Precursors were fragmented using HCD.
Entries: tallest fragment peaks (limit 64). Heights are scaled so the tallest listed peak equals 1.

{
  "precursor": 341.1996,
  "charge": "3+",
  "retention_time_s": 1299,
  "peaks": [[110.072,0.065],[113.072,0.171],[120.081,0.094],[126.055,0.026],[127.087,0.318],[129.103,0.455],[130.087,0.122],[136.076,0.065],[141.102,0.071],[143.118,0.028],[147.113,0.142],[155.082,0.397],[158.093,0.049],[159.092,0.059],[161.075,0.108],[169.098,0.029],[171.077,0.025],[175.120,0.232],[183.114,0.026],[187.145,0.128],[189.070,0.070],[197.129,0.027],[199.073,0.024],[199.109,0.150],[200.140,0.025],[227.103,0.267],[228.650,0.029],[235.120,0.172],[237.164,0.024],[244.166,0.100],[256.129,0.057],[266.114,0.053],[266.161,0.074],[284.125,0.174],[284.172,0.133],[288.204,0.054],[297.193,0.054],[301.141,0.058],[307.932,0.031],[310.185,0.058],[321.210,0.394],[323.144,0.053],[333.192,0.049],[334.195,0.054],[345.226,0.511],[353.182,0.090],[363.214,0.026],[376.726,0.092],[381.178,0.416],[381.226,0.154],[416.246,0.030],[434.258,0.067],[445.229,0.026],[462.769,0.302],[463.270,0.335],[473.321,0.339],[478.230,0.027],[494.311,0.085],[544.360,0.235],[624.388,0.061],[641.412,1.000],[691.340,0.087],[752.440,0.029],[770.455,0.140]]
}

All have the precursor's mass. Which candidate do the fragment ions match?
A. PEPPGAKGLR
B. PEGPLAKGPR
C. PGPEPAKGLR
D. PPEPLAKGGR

Option: C; peptide: PGPEPAKGLR.

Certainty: confident
Explained peaks:
| m/z | ion |
|---|---|
| 127.087 | a2 |
| 141.102 | internal PA-CO |
| 155.082 | b2 |
| 158.093 | y1-NH3 |
| 169.098 | internal PA |
| 175.120 | y1 |
| 199.109 | internal PE-CO |
| 200.140 | internal AK |
| 227.103 | internal PE |
| 228.650 | y4-NH3++ |
| 237.164 | y4++ |
| 266.114 | internal GPE-H2O |
| 284.125 | internal GPE |
| 288.204 | y2 |
| 297.193 | internal PAK |
| 321.210 | y6++ |
| 345.226 | y3 |
| 353.182 | a4 |
| 376.726 | y7-H2O++ |
| 381.178 | b4 |
| 434.258 | y8++ |
| 462.769 | y9++ |
| 463.270 | y9++ isotope |
| 473.321 | y4 |
| 478.230 | b5 |
| 544.360 | y5 |
| 624.388 | y6-NH3 |
| 641.412 | y6 |
| 752.440 | y7-H2O |
| 770.455 | y7 |